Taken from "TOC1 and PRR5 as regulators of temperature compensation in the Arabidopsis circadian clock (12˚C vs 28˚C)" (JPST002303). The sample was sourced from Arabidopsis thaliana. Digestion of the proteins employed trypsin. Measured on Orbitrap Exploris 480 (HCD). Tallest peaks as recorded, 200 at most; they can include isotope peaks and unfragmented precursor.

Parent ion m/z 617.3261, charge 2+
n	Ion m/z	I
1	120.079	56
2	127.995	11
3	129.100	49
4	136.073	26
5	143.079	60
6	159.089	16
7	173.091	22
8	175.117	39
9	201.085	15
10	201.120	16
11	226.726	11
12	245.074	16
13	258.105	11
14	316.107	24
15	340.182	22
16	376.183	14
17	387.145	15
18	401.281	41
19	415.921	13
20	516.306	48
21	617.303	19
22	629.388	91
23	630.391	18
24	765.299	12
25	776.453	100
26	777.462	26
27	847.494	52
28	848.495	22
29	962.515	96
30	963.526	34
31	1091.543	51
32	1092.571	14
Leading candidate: AAEDAFLDLIR
Chance of being right: 99%
Chemical formula: C55H88N14O18 | Calculated mass: 1232.6401 Da | Bond coverage: 8 of 10 | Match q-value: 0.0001 | Residues whose order the peaks leave open: none
Matched peaks:
175.117	y1+
401.281	y3+
516.306	y4+
629.388	y5+
776.453	y6+
847.494	y7+
962.515	y8+
143.079	b2+
387.145	b4+
173.091	int(AE-CO)
201.085	int(AE)
245.074	int(ED)
316.107	int(AED)
376.183	int(FLD)
120.079	F immonium
630.391	y5+ iso1
777.462	y6+ iso1
848.495	y7+ iso1
963.526	y8+ iso1